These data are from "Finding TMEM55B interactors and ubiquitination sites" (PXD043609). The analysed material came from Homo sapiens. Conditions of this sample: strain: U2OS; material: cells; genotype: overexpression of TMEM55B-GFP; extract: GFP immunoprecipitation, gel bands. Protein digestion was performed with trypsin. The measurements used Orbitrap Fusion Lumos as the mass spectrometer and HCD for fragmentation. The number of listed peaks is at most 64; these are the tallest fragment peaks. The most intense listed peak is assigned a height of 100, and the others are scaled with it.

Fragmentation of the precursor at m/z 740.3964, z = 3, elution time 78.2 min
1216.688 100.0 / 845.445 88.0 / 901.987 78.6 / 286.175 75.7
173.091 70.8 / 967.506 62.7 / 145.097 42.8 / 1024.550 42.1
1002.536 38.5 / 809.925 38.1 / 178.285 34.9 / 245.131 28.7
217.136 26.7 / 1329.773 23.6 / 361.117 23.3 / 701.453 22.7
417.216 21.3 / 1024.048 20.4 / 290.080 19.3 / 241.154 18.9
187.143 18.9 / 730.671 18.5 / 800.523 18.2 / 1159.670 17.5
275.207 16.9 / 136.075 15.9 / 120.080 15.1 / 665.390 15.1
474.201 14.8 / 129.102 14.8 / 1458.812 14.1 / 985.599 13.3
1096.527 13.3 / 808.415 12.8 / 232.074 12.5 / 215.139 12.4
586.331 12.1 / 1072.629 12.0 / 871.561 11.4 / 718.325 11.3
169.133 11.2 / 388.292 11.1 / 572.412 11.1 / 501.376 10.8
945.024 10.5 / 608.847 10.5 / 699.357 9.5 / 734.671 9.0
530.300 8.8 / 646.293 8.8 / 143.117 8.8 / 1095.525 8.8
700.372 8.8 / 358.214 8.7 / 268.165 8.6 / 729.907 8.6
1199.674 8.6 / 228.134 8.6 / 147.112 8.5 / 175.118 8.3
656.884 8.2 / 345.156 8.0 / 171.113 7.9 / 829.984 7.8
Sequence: TALMLAC[Carbamidomethyl]EIGSSNAVEALIKK
Est. probability: 99%
Competing matches: none
Molecular formula: C95H167N25O31S2
Cleavages seen: 19 of 20
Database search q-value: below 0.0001
Protein match: Ankycorbin (RAI14, Q9P0K7)
Position in protein: 187-207
Observed mass: 2218.167 Da
Assigned peaks: y12 1216.69, y16^2+ 845.45, y17^2+ 901.99, b3 286.18, b2 173.09, y18^2+ 967.51, a2 145.10, y19^2+ iso1 1024.55, y15^2+ 809.93, internal LM 245.13, internal LM-CO 217.14, y13 1329.77, internal AC[Carbamidomethyl]E 361.12, y6 701.45, b4 417.22, y19^2+ 1024.05, internal C[Carbamidomethyl]E 290.08, y7 800.52, y11 1159.67, y2 275.21, y13^2+ 665.39, internal LAC[Carbamidomethyl]E 474.20, y1-H2O 129.10, y14 1458.81, y9 985.60, internal AC[Carbamidomethyl] 232.07, y10 1072.63, y8 871.56, y3 388.29, y5 572.41, y4 501.38, y12^2+ 608.85, b5 530.30, internal IG-CO 143.12, internal LML 358.21, b3-H2O 268.17, y14^2+ 729.91, y1 147.11, internal LAC[Carbamidomethyl] 345.16, internal IG 171.11